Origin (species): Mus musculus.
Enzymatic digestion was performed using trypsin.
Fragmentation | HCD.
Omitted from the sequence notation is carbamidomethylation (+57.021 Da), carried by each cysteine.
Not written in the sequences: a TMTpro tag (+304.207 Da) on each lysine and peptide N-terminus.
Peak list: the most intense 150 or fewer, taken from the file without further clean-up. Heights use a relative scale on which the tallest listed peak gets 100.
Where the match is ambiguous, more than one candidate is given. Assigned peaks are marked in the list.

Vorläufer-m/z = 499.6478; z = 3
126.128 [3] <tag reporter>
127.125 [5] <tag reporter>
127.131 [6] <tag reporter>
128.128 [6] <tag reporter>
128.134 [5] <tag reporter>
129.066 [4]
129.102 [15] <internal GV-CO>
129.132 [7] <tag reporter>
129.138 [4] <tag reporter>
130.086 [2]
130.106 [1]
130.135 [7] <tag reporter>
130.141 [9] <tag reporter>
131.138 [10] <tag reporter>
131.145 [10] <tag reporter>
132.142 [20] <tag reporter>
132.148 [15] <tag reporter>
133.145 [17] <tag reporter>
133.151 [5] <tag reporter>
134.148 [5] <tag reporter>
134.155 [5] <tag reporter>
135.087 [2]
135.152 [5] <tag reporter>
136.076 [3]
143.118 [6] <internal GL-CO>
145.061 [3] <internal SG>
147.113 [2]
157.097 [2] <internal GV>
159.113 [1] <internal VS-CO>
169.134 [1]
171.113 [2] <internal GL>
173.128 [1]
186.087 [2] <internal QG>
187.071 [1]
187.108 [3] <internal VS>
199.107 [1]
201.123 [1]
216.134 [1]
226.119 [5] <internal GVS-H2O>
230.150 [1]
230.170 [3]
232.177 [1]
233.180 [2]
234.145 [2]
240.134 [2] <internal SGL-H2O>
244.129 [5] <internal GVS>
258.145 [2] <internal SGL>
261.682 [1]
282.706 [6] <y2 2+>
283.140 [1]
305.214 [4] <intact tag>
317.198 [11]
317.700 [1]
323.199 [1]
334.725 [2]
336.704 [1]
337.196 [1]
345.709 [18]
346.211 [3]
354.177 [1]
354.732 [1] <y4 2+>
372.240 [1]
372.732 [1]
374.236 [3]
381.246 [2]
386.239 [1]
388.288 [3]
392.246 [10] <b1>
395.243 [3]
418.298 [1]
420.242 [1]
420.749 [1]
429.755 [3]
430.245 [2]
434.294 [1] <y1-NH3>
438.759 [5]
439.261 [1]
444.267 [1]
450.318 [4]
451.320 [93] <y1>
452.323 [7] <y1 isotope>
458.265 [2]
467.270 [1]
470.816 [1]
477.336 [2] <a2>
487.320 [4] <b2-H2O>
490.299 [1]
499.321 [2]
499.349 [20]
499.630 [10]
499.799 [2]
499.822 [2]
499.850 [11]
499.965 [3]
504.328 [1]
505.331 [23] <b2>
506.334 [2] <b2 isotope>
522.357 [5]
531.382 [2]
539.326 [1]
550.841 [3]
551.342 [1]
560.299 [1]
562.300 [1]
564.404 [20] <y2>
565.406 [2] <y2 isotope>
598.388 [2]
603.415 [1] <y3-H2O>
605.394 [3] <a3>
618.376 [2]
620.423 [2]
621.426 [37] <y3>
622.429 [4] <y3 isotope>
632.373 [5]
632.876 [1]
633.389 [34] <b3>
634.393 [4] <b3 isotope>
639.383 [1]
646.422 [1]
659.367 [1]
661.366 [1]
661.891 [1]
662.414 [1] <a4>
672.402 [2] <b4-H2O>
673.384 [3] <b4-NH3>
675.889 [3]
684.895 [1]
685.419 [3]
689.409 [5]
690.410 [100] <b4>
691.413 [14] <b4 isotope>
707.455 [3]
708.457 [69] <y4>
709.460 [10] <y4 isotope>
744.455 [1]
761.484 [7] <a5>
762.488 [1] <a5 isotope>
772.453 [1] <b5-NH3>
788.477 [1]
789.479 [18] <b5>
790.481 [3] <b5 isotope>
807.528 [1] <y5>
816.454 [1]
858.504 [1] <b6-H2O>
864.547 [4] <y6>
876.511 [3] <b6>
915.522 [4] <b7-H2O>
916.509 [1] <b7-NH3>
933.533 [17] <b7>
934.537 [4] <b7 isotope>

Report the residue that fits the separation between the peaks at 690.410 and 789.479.
Gap 99.069: valine (V), residue mass 99.068.

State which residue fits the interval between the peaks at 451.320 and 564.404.
They sit 113.084 apart, and that matches leucine or isoleucine (L/I) (residue mass 113.084).

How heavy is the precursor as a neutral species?
By the relation M = (m/z − 1.00728) × 3, M is 1495.922 Da.

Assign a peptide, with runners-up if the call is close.
1. SLQGVSGLK	99%

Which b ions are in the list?
b1, b2, b3, b4, b5, b6 and b7.

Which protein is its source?
Serine palmitoyltransferase 1 (Sptlc1, O35704), residues 376 to 384.